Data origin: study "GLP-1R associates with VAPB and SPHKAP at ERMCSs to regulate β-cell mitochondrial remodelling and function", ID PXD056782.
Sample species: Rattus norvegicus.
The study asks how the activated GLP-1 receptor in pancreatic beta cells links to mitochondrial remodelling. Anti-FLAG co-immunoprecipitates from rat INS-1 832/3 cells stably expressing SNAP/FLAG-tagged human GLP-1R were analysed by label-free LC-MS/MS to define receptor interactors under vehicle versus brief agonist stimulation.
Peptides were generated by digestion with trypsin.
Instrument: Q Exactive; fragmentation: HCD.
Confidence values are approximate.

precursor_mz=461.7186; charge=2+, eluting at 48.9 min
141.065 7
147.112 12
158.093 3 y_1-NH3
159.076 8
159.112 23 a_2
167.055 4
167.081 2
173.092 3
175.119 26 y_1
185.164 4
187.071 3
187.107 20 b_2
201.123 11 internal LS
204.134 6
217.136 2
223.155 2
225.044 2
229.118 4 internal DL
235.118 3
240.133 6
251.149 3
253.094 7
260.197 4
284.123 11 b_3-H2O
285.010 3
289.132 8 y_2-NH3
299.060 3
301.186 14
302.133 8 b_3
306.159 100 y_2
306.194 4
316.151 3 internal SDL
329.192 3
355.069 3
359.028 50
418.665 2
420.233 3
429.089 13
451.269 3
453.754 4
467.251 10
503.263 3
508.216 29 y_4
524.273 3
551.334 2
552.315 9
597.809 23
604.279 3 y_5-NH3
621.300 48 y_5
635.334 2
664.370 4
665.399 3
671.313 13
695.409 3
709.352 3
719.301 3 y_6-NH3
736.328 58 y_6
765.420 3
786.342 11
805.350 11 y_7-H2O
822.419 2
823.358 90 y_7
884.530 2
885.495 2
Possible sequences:
1. VSDLSDMR	99%
Modified residues: none
Molecular formula: C36H63N11O15S
Theoretical neutral mass: 921.4226 Da
Precursor error: +0.1 ppm
Share of listed intensity explained: 62%
From protein: RB1-inducible coiled-coil protein 1 (Rb1cc1, D3ZHK4)
Protein positions: 1046-1053
Precursor neutral mass: 921.423 Da